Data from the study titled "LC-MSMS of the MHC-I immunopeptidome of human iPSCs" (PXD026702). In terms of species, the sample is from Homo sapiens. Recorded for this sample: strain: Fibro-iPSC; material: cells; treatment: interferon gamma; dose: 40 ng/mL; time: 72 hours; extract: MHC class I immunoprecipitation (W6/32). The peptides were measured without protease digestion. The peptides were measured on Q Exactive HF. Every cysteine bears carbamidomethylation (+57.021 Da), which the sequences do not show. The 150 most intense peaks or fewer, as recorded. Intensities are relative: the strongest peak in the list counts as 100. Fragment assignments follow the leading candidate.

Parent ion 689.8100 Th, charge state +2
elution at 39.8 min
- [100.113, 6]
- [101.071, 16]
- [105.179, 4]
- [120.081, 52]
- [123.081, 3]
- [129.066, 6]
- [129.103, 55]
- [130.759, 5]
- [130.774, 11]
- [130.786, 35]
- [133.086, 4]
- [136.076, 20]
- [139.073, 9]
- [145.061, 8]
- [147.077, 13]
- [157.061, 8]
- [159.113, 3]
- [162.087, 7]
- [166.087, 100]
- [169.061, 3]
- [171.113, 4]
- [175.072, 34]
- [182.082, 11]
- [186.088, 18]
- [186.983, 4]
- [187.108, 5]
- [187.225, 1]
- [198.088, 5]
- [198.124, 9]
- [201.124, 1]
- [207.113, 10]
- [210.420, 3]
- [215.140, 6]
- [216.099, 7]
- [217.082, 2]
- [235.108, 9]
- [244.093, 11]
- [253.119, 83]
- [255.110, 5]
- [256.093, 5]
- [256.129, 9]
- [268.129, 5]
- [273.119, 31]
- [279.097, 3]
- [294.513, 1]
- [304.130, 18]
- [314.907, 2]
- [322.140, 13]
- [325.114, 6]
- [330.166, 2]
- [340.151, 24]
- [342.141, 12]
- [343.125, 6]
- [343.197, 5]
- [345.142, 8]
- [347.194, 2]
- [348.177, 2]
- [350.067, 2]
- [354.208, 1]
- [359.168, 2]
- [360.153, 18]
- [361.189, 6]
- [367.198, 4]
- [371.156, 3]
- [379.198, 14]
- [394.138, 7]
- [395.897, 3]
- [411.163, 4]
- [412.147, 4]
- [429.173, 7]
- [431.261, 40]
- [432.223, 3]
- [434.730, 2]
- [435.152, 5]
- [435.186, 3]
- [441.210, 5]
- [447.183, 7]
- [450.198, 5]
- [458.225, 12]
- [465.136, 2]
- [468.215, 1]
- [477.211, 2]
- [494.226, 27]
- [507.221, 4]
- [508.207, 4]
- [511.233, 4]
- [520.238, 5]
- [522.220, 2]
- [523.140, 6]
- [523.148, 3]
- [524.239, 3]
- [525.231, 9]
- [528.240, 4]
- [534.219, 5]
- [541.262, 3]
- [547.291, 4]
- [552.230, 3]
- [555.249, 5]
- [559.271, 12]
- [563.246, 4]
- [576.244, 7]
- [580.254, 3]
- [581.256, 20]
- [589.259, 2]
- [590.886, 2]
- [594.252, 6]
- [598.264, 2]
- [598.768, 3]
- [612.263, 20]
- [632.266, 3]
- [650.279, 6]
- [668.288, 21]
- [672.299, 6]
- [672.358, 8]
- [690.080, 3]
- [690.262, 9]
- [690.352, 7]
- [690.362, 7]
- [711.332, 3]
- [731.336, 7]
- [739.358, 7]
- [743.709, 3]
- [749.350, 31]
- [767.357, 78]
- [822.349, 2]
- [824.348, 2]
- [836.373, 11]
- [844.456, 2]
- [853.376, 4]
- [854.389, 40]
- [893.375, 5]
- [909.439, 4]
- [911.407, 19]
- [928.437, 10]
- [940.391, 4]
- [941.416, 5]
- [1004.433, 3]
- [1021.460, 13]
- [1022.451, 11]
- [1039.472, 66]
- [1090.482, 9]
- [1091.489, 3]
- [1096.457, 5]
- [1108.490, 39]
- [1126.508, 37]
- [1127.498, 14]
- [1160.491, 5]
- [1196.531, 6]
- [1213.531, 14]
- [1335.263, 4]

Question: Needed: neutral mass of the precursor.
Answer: The value is 1377.605 Da, the product of (m/z − 1.00728) and 2.

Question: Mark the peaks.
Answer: 166.087 -> y1 +F; 253.119 -> y2 +S; 340.151 -> y3 +S; 525.231 -> y5 +GQ; 612.263 -> y6 +S; 711.332 -> y7 +V; 379.198 -> b3 +SKY; 494.226 -> b4 +D; 581.256 -> b5 +S; 668.288 -> b6 +S; 767.357 -> b7 +V; 854.389 -> b8 +S; 911.407 -> b9 +G; 1039.472 -> b10 +Q; 520.238 -> b10++; 1126.508 -> b11 +S; 1213.531 -> b12 +S; 235.108 -> y2-H2O; 322.140 -> y3-H2O; 450.198 -> y4-H2O; 507.221 -> y5-H2O; 508.207 -> y5-NH3; 594.252 -> y6-H2O; 198.124 -> b2-H2O; 361.189 -> b3-H2O; 563.246 -> b5-H2O; 650.279 -> b6-H2O; 749.350 -> b7-H2O; 836.373 -> b8-H2O; 1021.460 -> b10-H2O; 1022.451 -> b10-NH3; 511.233 -> b10-H2O++; 1108.490 -> b11-H2O; 598.264 -> b12-H2O++; 739.358 -> a7; 145.061 -> int SG; 147.077 -> int SS-CO; 157.061 -> int SS-H2O; 159.113 -> int SV-CO; 175.072 -> int SS; 186.088 -> int GQ; 187.108 -> int SV; 198.088 -> int QS-H2O; 216.099 -> int QS; 255.110 -> int SGQ-H2O; 273.119 -> int SGQ; 279.097 -> int YD; 360.153 -> int SGQS; 101.071 -> immonium Q; 120.081 -> immonium F; 136.076 -> immonium Y

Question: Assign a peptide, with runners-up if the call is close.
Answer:
- SKYDSSVSGQSSF [99%]

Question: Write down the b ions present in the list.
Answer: b3, b4, b5, b6, b7, b8, b9, b10, b11 and b12.

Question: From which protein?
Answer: OCIA domain-containing protein 1 (OCIAD1, Q9NX40), residues 132 to 144.

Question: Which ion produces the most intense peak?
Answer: m/z 166.087 is identified as y1, representing the last residue (F), charge 1+.